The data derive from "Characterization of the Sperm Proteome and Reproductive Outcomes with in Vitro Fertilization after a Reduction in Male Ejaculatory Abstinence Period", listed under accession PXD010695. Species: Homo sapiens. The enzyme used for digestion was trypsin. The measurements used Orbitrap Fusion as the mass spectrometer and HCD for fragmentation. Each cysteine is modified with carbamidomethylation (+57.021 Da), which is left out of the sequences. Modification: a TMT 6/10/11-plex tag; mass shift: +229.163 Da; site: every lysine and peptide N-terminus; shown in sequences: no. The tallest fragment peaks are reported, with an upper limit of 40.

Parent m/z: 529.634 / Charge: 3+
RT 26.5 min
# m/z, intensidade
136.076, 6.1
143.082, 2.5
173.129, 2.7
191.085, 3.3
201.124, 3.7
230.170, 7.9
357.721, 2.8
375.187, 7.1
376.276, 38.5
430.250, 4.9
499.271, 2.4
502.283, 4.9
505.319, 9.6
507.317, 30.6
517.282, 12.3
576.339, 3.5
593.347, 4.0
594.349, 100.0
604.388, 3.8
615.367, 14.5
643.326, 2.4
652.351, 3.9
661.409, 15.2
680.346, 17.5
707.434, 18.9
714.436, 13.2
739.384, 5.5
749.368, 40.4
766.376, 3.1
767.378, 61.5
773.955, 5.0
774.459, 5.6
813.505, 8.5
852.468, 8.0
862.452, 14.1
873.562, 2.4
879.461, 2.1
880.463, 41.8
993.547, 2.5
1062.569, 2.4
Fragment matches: 376.276 is y1 +K | 507.317 is y2 +M | 594.349 is y3 +S | 707.434 is y4 +I | 430.250 is b2 +AE | 517.282 is b3 +S | 680.346 is b4 +Y | 767.378 is b5 +S | 880.463 is b6 +L | 993.547 is b7 +I | 576.339 is y3-H2O | 499.271 is b3-H2O | 749.368 is b5-H2O | 862.452 is b6-H2O | 1062.569 is b8-H2O | 652.351 is a4 | 739.384 is a5 | 852.468 is a6 | 173.129 is int SL-CO | 201.124 is int SL | 136.076 is immonium Y | 230.170 is tag ion
Interpretation: AESYSLISMK
Confidence in the match: 99%
PTMs: only the fixed ones
Formula: C65[13C]8H121N13[15N]2O21S
Explained intensity: 80%
Bonds covered: 8 of 9
From protein: A-kinase anchor protein 3 (AKAP3, O75969)
Precursor neutral mass: 1585.880 Da
Stretches of unproven order: A1-E2
Probably mixed in: GTNIVVLGVEK, 3+, precursor 529.67. Ions: 502.283 is b3 | 505.319 is y2 | 604.388 is y3 | 615.367 is b4 | 661.409 is y4 | 714.436 is b5 | 813.505 is b6 | 873.562 is y6